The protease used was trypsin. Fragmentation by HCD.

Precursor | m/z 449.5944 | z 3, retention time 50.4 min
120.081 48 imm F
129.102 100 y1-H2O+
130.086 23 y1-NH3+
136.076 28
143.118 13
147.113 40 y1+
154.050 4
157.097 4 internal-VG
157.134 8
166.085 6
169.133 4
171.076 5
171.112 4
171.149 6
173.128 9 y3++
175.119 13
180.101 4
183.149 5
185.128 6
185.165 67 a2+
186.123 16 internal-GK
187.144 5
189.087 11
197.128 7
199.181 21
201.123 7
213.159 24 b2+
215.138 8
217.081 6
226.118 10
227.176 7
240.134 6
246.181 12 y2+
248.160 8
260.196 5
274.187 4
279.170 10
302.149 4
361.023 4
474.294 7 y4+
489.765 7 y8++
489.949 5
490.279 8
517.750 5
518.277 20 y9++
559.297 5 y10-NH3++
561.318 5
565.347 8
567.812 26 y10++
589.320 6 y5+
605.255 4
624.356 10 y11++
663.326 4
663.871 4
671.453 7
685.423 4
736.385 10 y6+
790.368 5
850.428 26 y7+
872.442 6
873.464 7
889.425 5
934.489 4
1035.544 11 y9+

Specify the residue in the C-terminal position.
Lysine, i.e. K.

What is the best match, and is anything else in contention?
* VLVGKNFDEVVK | 0.99

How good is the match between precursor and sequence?
The calculated m/z comes out at 449.5941, for an error of +0.6 ppm.

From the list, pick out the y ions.
y1, y2, y3, y4, y5, y6, y7, y8, y9, y10 and y11.

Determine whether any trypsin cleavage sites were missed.
1, on the C-terminal side of K5.